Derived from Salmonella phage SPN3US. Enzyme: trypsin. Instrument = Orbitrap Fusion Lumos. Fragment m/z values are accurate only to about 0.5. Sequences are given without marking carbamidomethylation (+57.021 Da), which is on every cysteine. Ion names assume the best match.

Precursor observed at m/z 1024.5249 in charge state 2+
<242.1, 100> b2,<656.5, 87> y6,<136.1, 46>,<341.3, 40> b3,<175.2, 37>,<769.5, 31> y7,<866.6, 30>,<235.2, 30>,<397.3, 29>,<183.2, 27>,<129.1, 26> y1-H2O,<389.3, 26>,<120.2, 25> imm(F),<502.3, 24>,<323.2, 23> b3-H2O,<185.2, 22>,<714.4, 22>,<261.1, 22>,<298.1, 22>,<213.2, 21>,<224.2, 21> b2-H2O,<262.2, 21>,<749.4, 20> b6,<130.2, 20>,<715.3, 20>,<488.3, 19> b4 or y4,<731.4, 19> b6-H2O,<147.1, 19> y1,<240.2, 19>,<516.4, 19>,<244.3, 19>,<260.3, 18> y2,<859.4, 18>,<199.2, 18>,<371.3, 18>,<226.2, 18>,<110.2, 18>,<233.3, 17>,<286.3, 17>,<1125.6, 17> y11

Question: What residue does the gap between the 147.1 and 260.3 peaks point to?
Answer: The spacing of 113.2 matches leucine or isoleucine (L/I), whose residue mass is 113.1.

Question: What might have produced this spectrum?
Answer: (ac)-AQVFNFSSGPAMLPAEVLK
Estimated confidence: 98%

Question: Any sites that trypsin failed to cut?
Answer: There are none.

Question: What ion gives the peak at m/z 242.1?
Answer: That peak, m/z 242.1, is b2: the first 2 residues (AQ), charge 1+.

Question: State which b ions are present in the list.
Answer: b2, b3 and b6.

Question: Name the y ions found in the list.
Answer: y1, y2, y6, y7 and y11.